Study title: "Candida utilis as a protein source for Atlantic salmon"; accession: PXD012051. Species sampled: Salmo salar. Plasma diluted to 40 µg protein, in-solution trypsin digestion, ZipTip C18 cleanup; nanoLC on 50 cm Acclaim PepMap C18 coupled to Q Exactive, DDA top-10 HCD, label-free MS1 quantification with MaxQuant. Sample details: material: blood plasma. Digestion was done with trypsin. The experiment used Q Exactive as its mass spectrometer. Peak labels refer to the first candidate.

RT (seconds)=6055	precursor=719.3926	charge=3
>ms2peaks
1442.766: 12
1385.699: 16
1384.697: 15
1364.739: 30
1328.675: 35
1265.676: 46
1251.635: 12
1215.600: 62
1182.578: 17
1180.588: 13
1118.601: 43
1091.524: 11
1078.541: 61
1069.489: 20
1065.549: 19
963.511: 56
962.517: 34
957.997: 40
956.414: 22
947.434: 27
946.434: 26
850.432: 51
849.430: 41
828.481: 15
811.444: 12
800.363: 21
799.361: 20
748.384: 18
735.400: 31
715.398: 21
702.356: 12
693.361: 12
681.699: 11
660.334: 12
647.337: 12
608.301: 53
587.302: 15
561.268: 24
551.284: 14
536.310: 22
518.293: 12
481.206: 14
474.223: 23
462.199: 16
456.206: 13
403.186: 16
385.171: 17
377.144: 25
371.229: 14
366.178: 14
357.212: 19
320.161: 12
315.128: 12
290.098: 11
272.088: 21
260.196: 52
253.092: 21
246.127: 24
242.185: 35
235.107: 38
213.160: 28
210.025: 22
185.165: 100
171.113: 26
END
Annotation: 260.196 -> y2+, 536.310 -> y4+, 735.400 -> y6+, 850.432 -> y7+, 963.511 -> y8+, 1078.541 -> y9+, 1215.600 -> y10+, 608.301 -> y10++, 1328.675 -> y11+, 957.997 -> y17++, 681.699 -> y18+++, 242.185 -> b2+, 357.212 -> b3+, 715.398 -> b7+, 828.481 -> b8+, 371.229 -> y3-H2O+, 518.293 -> y4-H2O+, 647.337 -> y5-NH3+, 748.384 -> y13-NH3++, 811.444 -> b8-NH3+, 272.088 -> int DSS-H2O, 290.098 -> int DSS, 315.128 -> int DAQ, 366.178 -> int LHD, 462.199 -> int DAQF, 481.206 -> int HDID
Suggested sequence: LKDSSIALLHDIDAQFEIK
Match confidence: 0.99
Next best: none
Formula: C97H158N24O31 | Error: +1.6 ppm | Explained intensity: 44% | Bonds covered: 12 of 18 | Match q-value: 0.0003 | Protein: Apolipoprotein B-100 isoform X1 (apobb.1, A0A1S3M8X5) | Location: 2113-2131 | Organism: Salmo salar | Precursor neutral mass: 2155.156 Da | Residues the ladder does not order: S4-A7, A14-Q15, F16-E17, I18-K19